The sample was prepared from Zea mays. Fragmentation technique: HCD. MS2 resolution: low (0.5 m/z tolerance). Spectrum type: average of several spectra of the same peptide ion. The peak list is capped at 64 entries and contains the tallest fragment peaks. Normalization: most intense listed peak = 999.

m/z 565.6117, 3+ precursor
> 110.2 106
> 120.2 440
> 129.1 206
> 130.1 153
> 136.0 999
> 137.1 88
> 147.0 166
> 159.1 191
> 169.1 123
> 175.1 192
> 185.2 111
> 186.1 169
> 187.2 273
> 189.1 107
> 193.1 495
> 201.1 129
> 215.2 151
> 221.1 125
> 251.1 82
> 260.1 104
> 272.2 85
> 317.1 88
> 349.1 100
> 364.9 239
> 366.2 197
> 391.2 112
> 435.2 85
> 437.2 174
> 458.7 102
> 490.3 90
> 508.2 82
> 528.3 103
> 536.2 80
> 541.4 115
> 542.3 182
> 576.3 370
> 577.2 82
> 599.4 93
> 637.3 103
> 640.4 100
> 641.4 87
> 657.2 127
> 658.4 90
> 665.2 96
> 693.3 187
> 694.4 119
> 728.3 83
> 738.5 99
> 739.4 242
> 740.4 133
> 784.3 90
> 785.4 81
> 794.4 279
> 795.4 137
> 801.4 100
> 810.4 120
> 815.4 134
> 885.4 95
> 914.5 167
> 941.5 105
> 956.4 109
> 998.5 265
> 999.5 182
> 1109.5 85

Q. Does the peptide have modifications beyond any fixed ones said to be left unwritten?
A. No, none.

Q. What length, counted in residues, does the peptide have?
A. 15 residues in total.

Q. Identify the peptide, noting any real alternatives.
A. {"GYDLHAVEAYGQMLK": "99%"}

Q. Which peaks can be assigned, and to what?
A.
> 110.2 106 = imm. H
> 120.2 440 = unknown
> 129.1 206 = y1-H2O
> 130.1 153 = unknown
> 136.0 999 = imm. Y
> 137.1 88 = unknown
> 147.0 166 = y1
> 159.1 191 = unknown
> 169.1 123 = unknown
> 175.1 192 = unknown
> 185.2 111 = unknown
> 186.1 169 = unknown
> 187.2 273 = unknown
> 189.1 107 = unknown
> 193.1 495 = a2
> 201.1 129 = unknown
> 215.2 151 = unknown
> 221.1 125 = b2
> 251.1 82 = unknown
> 260.1 104 = y2
> 272.2 85 = unknown
> 317.1 88 = unknown
> 349.1 100 = unknown
> 364.9 239 = unknown
> 366.2 197 = unknown
> 391.2 112 = y3
> 435.2 85 = unknown
> 437.2 174 = unknown
> 458.7 102 = unknown
> 490.3 90 = unknown
> 508.2 82 = unknown
> 528.3 103 = unknown
> 536.2 80 = unknown
> 541.4 115 = unknown
> 542.3 182 = unknown
> 576.3 370 = y5
> 577.2 82 = y5 13C
> 599.4 93 = unknown
> 637.3 103 = unknown
> 640.4 100 = unknown
> 641.4 87 = unknown
> 657.2 127 = b6
> 658.4 90 = unknown
> 665.2 96 = unknown
> 693.3 187 = unknown
> 694.4 119 = unknown
> 728.3 83 = unknown
> 738.5 99 = unknown
> 739.4 242 = y6
> 740.4 133 = y6 13C
> 784.3 90 = unknown
> 785.4 81 = unknown
> 794.4 279 = unknown
> 795.4 137 = unknown
> 801.4 100 = unknown
> 810.4 120 = y7
> 815.4 134 = unknown
> 885.4 95 = b8
> 914.5 167 = unknown
> 941.5 105 = unknown
> 956.4 109 = b9
> 998.5 265 = unknown
> 999.5 182 = unknown
> 1109.5 85 = y10

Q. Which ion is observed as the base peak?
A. The signal at m/z 136.0 corresponds to imm. Y, namely the immonium ion of tyrosine.

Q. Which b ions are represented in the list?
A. b2, b6, b8 and b9.

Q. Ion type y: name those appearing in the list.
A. y1, y2, y3, y5, y6, y7 and y10.